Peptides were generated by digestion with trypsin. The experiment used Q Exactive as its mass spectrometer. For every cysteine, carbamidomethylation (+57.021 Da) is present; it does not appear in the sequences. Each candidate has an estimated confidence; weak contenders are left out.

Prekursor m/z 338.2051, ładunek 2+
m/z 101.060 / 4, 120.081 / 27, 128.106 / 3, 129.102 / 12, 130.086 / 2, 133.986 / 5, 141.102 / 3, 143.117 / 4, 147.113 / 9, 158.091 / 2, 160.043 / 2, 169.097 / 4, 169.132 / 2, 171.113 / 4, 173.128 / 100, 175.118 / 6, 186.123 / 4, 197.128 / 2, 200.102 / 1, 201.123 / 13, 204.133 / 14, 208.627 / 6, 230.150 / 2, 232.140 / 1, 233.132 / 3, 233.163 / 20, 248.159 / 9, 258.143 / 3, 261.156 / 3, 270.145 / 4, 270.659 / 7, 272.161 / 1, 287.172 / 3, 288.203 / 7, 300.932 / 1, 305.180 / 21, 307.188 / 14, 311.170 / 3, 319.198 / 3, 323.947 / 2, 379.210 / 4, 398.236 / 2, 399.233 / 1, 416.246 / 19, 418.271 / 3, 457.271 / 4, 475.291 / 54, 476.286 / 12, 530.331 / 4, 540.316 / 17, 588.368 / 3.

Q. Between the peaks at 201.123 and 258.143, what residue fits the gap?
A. The distance between the peaks is 57.020, which fits the residue mass of glycine (G), 57.021.

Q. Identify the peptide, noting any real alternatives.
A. SLGLTGK (high)

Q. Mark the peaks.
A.
147.113: y1
204.133: y2
305.180: y3
418.271: y4
475.291: y5
588.368: y6
201.123: b2
258.143: b3
129.102: y1-H2O
130.086: y1-NH3
186.123: y2-H2O
287.172: y3-H2O
457.271: y5-H2O
173.128: a2
230.150: a3
143.117: internal LG-CO
171.113: internal LG
272.161: internal GLT

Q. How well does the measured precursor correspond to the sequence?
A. A theoretical m/z of 338.2054 puts the error at -1.0 ppm.

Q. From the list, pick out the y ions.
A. y1, y2, y3, y4, y5 and y6.

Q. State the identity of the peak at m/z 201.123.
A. The annotation at m/z 201.123 is b2, which stands for the first 2 residues (SL), charge 1+.